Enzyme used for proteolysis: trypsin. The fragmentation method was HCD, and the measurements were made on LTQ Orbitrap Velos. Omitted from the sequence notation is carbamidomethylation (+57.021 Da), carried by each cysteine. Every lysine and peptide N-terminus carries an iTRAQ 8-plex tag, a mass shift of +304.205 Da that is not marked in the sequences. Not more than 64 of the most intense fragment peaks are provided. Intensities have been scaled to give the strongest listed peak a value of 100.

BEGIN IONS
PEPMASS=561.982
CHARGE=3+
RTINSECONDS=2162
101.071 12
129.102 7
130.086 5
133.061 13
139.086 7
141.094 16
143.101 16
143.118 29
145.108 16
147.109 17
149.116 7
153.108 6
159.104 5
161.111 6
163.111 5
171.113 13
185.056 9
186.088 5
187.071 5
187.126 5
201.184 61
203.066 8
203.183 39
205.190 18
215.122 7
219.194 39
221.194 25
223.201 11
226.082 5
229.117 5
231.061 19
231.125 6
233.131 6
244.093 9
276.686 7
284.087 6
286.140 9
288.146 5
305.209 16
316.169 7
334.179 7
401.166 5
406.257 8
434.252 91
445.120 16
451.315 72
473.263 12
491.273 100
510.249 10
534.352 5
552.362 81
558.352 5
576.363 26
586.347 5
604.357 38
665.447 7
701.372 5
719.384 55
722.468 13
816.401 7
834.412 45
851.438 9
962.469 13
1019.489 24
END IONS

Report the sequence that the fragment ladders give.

Given a precursor m/z of 561.982 and a charge of 3+, the neutral mass equals 1682.924 Da.

Here is the y series, read from the C-terminus and starting from water plus a proton (19.018):
y1 451.315: +432.297 = K(+304.21)
y2 552.362: +101.047 = T
y3 665.447: +113.085 = L/I
y4 722.468: +57.021 = G
Subtract the last y ion from the whole peptide (MH+): 961.46 = unidentified residues

Series: b; read from: N-terminus; start: a proton (1.007):
b1 434.252: +433.245 = E with the terminal +304.21
b2 491.273: +57.021 = G
b3 604.357: +113.084 = L/I
b4 719.384: +115.027 = D
b5 834.412: +115.028 = D
b6 962.469: +128.057 = Q
b7 1019.489: +57.020 = G
Whole peptide (MH+, less water) minus the last b ion: 646.43 = unidentified residues

The peptide comes out as EGLDDQGLTK, calculated mass 1682.930 Da. Caveat: nothing in these steps tells L from I.

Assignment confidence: high
What each peak is:
491.273: b2
434.252: b1
552.362: y2
451.315: y1
719.384: b4
834.412: b5
604.357: b3
143.118: internal GL-CO
576.363: a3
1019.489: b7
231.061: internal DD
305.209: whole tag
962.469: b6
722.468: y4
171.113: internal GL
473.263: b2-H2O
101.071: immonium Q
244.093: internal DQ
286.140: internal GLD
203.066: internal DD-CO
406.257: a1
816.401: b5-H2O
665.447: y3
276.686: y2^2
586.347: b3-H2O
701.372: b4-H2O
186.088: internal QG
229.117: internal LD
534.352: y2-H2O
401.166: internal GLDD